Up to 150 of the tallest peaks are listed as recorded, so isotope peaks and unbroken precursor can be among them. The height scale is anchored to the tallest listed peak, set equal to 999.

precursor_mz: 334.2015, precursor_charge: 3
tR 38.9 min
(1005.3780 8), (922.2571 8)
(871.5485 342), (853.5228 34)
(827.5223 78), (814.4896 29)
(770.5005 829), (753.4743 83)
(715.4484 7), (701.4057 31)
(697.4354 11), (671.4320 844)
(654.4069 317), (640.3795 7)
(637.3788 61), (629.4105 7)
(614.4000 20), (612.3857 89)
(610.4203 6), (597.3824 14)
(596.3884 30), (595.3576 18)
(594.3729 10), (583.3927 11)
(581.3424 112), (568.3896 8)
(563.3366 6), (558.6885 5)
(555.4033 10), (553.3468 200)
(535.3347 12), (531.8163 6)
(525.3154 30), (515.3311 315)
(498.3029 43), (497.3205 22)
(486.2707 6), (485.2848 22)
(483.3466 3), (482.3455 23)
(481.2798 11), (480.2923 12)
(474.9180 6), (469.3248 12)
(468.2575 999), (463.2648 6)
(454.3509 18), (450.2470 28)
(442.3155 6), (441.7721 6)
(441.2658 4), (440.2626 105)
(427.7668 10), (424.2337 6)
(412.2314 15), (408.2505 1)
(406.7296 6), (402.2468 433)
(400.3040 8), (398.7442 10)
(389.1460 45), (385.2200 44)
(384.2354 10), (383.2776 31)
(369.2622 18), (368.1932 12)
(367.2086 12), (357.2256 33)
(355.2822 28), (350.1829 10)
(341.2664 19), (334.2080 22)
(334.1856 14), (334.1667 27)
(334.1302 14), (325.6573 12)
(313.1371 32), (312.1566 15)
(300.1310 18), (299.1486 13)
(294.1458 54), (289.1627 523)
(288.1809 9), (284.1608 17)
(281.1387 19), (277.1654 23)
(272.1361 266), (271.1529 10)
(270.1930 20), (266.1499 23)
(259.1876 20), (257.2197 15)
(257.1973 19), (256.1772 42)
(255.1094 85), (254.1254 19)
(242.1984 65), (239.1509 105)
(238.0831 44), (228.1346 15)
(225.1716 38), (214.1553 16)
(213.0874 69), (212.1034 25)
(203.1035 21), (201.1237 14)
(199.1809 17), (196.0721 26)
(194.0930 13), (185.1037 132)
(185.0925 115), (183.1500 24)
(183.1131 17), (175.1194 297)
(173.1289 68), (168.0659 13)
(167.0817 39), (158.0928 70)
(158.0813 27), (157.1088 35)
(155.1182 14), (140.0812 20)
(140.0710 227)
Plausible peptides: {"ETVRIINR": "almost certain"}
PTMs: none
Theoretical neutral mass: 999.5825 Da
Bonds covered: 7 of 7
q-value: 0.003
Protein: Chromobox protein homolog 6 (CBX6, O95503)
Location: 155-162
Organism: Homo sapiens
Measured neutral mass: 999.583 Da
Order not fixed by the main ion series: none
Fragment annotation:
157.1088	y1-H2O
158.0928	y1-NH3
173.1289	int(TV-CO)
175.1194	y1
183.1131	int(TV-H2O)
201.1237	int(TV)
203.1035	a2
213.0874	b2-H2O
228.1346	int(IN)
242.1984	int(RI-CO)
256.1772	int(VR)
270.1930	int(RI)
271.1529	y2-H2O
272.1361	y2-NH3
289.1627	y2
312.1566	b3-H2O
357.2256	int(TVR)
369.2622	int(VRI)
383.2776	int(RII)
384.2354	y3-H2O
385.2200	y3-NH3
402.2468	y3
427.7668	y7-NH3++
468.2575	b4-H2O
482.3455	int(VRII)
483.3466	int(VRII) isotope
486.2707	b4
497.3205	y4-H2O
498.3029	y4-NH3
515.3311	y4
581.3424	b5-H2O
654.4069	y5-NH3
671.4320	y5
753.4743	y6-NH3
770.5005	y6
871.5485	y7

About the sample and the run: This one is from Homo sapiens. Sample details: material: lung tumor tissue; clinical group: non-small cell lung carcinoma; extract: MHC class I immunoprecipitation (W6/32), eluted peptides. Keep in mind that nobody digested this sample with a protease before measuring it. Mass spectrometer used: orbitrap.